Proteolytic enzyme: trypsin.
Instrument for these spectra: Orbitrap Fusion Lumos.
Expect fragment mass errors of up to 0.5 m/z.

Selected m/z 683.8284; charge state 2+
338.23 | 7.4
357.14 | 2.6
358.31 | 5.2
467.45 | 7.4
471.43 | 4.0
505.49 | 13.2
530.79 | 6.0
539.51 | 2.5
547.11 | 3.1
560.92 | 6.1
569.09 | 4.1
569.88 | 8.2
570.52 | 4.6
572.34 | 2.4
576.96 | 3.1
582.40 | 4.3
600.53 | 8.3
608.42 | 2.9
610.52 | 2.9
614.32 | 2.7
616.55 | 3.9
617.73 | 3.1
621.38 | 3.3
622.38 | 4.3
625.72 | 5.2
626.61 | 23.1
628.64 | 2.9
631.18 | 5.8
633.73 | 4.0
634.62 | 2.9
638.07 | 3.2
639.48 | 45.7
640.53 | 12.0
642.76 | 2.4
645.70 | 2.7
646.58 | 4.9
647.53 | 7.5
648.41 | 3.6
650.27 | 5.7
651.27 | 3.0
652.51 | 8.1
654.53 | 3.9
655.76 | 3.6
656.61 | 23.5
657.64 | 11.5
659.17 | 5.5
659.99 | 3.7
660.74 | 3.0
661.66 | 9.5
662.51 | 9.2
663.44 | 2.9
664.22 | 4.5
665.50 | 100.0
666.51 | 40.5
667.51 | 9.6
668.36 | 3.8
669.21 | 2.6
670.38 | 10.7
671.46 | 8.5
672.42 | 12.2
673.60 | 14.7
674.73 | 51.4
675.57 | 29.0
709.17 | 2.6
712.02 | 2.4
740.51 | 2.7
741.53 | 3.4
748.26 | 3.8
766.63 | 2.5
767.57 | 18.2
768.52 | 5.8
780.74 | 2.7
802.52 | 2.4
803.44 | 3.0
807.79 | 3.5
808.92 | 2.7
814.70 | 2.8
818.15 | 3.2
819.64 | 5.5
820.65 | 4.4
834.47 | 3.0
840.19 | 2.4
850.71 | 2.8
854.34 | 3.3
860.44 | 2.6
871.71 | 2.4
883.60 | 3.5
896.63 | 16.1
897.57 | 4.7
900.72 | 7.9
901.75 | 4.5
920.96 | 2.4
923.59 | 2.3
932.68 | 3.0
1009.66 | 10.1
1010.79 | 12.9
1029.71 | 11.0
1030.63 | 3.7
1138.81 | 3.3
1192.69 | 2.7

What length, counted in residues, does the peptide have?
It has 11 residues.

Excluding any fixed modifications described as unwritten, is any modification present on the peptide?
No modifications to list.

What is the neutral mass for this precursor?
It comes to 1365.642 Da, via (m/z − 1.00728) × 2.

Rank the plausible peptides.
DLELEKGDEYR
Estimated probability: 99%

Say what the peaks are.
b_3	358.31
y_3	467.45
b_4	471.43
y_8++	505.49
y_9++	569.88
b_5	600.53
y_5-NH3	622.38
y_10++	626.61
y_5	639.48
y_5 isotope	640.53
prec-H2O++	674.73
y_6	767.57
b_8-NH3	883.60
y_7	896.63
y_7 isotope	897.57
y_8	1009.66
b_9	1029.71
b_9 isotope	1030.63
y_9	1138.81
b_10	1192.69